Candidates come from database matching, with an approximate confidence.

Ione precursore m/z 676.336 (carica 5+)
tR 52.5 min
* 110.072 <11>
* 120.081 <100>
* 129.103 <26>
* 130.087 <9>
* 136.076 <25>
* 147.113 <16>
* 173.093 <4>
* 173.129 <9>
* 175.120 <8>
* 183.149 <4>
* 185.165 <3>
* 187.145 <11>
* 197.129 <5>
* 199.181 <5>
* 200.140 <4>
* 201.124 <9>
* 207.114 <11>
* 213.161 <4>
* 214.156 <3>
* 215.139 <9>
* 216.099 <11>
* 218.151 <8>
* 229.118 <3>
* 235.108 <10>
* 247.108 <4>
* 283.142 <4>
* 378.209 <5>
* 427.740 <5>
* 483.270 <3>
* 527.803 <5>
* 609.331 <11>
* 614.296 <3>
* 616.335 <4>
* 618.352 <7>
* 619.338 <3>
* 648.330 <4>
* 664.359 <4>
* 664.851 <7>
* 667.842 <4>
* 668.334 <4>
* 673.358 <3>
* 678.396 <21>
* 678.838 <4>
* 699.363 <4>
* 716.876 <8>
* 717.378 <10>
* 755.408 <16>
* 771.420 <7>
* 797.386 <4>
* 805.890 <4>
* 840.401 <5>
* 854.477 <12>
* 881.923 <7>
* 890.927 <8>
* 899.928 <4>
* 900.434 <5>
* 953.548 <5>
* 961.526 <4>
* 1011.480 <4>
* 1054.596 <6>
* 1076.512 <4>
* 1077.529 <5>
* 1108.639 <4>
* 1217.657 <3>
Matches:
1) FSIN(deam)GKPIYHFM(ox)GTSTFSQYTVVHDVSVAK (confidence 80%)
2) FSIN(deam)GKP(ox)IYHFMGTSTFSQYTVVHDVSVAK (confidence 5%)
3) FSIN(deam)GKPIYH(ox)FMGTSTFSQYTVVHDVSVAK (confidence 5%)
Neutral mass: 3376.644 Da
Matched peaks (top candidate): y1 at 147.11, y2 at 218.15, y6 at 618.35, y7 at 755.41, y7^2+ at 378.21, y8 at 854.48, y8^2+ at 427.74, y9 at 953.55, y10 at 1054.60, y10^2+ at 527.80, y11 at 1217.66, y11^2+ at 609.33, y12^2+ at 673.36, y13^2+ at 716.88, y29^3+ at 1077.53, b2 at 235.11, b6 at 648.33, b14^2+ at 805.89, b16^2+ at 899.93, y1-H2O at 129.10, y1-NH3 at 130.09, y2-H2O at 200.14, y2-NH3 at 201.12, y12-H2O^2+ at 664.36, y12-NH3^2+ at 664.85, b14-NH3^2+ at 797.39, b15-H2O^2+ at 840.40, b16-H2O^2+ at 890.93, a2 at 207.11, int. SQ at 216.10, int. IN(deam) at 229.12, imm H at 110.07, imm F at 120.08, imm Y at 136.08, y13^2+ M+1 at 717.38, b16^2+ M+1 at 900.43

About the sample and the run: enzyme=trypsin. Fragmentation technique: HCD.